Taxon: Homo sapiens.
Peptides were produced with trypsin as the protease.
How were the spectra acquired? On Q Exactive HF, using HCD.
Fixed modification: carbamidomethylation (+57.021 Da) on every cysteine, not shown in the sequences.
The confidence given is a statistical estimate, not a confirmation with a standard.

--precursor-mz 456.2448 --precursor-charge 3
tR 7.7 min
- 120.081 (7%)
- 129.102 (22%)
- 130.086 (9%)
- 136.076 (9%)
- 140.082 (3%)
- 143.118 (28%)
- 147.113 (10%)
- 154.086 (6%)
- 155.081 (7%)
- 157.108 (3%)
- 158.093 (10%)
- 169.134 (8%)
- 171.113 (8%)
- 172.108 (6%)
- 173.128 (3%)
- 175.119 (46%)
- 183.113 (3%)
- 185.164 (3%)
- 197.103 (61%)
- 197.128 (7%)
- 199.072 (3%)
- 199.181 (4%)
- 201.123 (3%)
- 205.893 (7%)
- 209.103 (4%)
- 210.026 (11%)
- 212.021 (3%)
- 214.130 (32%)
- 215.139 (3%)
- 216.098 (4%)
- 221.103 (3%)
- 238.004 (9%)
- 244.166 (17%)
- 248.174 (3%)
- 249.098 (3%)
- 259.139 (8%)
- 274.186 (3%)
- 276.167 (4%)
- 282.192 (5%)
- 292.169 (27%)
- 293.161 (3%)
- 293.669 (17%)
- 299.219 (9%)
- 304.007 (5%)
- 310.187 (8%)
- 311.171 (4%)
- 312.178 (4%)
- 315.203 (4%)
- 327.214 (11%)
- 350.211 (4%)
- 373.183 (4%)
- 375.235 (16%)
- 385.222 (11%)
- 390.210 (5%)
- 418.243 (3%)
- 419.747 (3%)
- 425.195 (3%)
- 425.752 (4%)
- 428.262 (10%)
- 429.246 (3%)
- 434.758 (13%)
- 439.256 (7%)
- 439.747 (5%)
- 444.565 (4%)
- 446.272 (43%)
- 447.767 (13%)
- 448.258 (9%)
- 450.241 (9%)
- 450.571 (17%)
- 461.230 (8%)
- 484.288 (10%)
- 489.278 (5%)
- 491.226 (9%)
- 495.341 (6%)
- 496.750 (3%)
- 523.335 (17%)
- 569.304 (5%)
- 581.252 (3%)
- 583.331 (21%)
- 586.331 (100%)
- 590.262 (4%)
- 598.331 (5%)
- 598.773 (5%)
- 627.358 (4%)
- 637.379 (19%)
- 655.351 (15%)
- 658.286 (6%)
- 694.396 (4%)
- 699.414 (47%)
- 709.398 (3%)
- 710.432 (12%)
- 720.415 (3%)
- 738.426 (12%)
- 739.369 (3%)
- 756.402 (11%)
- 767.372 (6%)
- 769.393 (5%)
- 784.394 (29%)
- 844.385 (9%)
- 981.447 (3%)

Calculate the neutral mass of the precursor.
With 1.00728 as the proton mass, (m/z − 1.00728) × 3 = 1365.713 Da.

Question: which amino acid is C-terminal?
R, arginine.

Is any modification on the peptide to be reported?
None.

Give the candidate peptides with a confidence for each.
RVEVNGEHATVR
Probability: 99%
Also possible: none

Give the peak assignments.
y1 = 175.119 | y2 = 274.186 | y3 = 375.235 | y4 = 446.272 | y5 = 583.331 | y5(2+) = 292.169 | y7 = 769.393 | b3 = 385.222 | b4 = 484.288 | b5 = 598.331 | b6 = 655.351 | b7 = 784.394 | b8(2+) = 461.230 | b9(2+) = 496.750 | y1-H2O = 157.108 | y1-NH3 = 158.093 | y4-H2O = 428.262 | y4-NH3 = 429.246 | b2-NH3(2+) = 120.081 | b7-NH3 = 767.372 | a6 = 627.358 | a7 = 756.402 | p-H2O(3+) = 450.241 | p-NH3(3+) = 450.571
Another precursor seems to contribute: GRIPVNTR, charge 2, m/z 456.77; its peaks: b2 = 214.130 | y2 = 276.167 | b3 = 327.214 | y3 = 390.210 | y4 = 489.278 | b5 = 523.335 | y5 = 586.331 | b6 = 637.379 | y6 = 699.414 | b7 = 738.426